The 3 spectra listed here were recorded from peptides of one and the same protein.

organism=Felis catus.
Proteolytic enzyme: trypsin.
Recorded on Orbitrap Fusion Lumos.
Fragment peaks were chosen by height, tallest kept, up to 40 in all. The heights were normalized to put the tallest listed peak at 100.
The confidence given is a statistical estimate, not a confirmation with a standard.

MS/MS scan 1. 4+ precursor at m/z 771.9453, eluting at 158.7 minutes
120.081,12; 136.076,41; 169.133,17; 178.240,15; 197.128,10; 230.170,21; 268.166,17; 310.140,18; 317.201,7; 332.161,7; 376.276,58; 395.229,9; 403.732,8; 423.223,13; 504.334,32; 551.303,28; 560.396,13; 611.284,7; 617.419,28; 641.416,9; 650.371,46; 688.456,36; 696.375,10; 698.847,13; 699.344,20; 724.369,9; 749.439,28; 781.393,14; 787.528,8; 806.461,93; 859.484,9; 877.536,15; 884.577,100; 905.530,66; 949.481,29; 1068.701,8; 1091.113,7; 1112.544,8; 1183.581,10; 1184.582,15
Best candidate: (+229.16)-SYAVVGVPPDIMGIGPAYAIPVALQK(+229.16) - 0.99
Annotated peaks: y1 at 376.28 | y2 at 504.33 | y3 at 617.42 | y4 at 688.46 | y5 at 787.53 | y6 at 884.58 | y8 at 1068.70 | b1 at 317.20 | b3 at 551.30 | b4 at 650.37 | b5 at 749.44 | b6 at 806.46 | b7 at 905.53 | a7 at 877.54 | int. VP-28 at 169.13 | int. VP at 197.13 | int. IGP at 268.17 | int. PPD at 310.14 | int. PAY at 332.16 | int. PPDI at 423.22 | int. PPDIMG at 611.28 | imm Y at 136.08 | intact tag at 230.17

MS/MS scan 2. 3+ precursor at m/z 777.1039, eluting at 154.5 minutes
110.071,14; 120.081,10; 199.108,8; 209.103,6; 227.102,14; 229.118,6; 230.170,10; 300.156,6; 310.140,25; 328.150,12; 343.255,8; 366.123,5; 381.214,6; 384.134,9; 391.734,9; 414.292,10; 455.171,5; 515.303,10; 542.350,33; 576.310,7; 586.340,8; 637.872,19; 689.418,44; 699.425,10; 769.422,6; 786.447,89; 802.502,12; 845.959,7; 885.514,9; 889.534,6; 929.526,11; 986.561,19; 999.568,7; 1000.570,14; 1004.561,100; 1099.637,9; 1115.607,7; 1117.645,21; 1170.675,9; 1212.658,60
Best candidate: (+229.16)-IAQFLSDIPETVPLSTVNR - 0.99
Annotated peaks: y5 at 576.31 | y7 at 786.45 | y8 at 885.51 | y9 at 986.56 | y10 at 1115.61 | y11 at 1212.66 | b1 at 343.26 | b2 at 414.29 | b3 at 542.35 | b4 at 689.42 | b5 at 802.50 | b6 at 889.53 | b7 at 1004.56 | b8 at 1117.65 | y7-17 at 769.42 | b8-18 at 1099.64 | int. PE-28 at 199.11 | int. PE at 227.10 | int. DI at 229.12 | int. PET-18 at 310.14 | int. PET at 328.15 | imm F at 120.08 | intact tag at 230.17

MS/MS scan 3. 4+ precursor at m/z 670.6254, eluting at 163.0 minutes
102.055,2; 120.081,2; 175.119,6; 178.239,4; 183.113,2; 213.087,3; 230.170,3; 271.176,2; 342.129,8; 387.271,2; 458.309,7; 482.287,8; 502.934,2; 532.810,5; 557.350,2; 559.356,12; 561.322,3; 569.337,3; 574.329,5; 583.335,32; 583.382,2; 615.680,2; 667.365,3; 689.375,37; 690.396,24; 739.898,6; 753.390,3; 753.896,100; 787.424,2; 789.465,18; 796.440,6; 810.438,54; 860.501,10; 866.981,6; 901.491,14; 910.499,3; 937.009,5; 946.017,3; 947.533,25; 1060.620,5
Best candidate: (+229.16)-GGFK(+229.16)DTTPDELLSAVMTAVLR - 0.99
Annotated peaks: y1 at 175.12 | y3 at 387.27 | y4 at 458.31 | y5 at 559.36 | y6 at 690.40 | y7 at 789.47 | y8 at 860.50 | y9 at 947.53 | y10 at 1060.62 | b5^2+ at 482.29 | b6^2+ at 532.81 | b7^2+ at 583.34 | b9^2+ at 689.38 | b10^2+ at 753.90 | b11^2+ at 810.44 | b12^2+ at 866.98 | b13^2+ at 910.50 | b14^2+ at 946.02 | y2-17 at 271.18 | b7-18^2+ at 574.33 | b13-18^2+ at 901.49 | b14-18^2+ at 937.01 | int. PD at 213.09 | int. PDE at 342.13 | imm E at 102.06 | imm F at 120.08 | intact tag at 230.17

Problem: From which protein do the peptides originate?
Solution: acetyl-CoA C-acetyltransferase (ACAA1, A0ABI7WP29).

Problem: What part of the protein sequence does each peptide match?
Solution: GGFKDTTPDELLSAVMTAVLR (56-76), IAQFLSDIPETVPLSTVNR (105-123), SYAVVGVPPDIMGIGPAYAIPVALQK (356-381).

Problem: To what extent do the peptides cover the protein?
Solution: A total of 66 of 449 residues (15%).